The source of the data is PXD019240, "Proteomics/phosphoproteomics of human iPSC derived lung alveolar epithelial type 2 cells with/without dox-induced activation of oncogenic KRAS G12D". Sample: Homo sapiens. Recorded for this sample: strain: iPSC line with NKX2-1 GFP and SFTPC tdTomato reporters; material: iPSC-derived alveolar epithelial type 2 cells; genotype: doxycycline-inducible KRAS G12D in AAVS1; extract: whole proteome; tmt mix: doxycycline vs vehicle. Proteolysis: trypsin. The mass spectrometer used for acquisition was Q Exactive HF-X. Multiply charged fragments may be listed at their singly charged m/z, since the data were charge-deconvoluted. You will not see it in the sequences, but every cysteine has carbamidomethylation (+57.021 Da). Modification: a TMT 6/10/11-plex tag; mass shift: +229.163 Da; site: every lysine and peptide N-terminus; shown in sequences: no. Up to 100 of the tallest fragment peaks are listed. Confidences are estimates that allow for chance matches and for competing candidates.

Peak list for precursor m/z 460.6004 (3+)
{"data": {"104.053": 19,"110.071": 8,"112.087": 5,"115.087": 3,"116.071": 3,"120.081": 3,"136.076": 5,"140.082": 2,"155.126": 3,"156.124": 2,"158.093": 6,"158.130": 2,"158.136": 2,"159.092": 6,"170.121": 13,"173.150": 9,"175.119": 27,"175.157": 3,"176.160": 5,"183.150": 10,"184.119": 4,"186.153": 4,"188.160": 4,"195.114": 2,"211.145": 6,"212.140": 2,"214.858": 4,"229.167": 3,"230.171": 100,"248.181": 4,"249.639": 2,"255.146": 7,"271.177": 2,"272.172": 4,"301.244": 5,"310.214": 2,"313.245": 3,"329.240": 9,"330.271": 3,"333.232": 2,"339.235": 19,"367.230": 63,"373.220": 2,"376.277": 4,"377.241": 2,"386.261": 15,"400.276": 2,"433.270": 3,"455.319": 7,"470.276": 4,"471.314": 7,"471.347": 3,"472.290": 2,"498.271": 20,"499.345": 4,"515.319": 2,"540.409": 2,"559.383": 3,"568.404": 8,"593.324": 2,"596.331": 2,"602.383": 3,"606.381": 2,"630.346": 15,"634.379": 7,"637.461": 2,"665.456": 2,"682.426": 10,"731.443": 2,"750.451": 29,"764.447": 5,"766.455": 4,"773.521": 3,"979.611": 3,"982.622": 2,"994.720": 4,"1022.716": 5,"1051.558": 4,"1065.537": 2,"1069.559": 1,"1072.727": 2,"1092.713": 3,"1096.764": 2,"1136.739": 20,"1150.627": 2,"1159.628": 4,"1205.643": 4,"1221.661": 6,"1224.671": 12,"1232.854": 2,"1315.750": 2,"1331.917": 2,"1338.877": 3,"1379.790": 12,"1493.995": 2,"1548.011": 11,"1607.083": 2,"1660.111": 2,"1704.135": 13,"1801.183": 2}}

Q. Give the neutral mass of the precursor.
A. A neutral mass of 1378.779 Da follows from (m/z − 1.00728) × 3.

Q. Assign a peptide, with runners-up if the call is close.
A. VWDMSKR
How sure: probable

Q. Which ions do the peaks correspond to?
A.
104.053: imm(M)
112.087: imm(R-17)
158.093: y1-17
159.092: imm(W)
175.119: y1
230.171: intact tag
301.244: a1
329.240: b1
515.319: b2
602.383: y3-17
630.346: b3
750.451: y4
1051.558: y6
1379.790: parent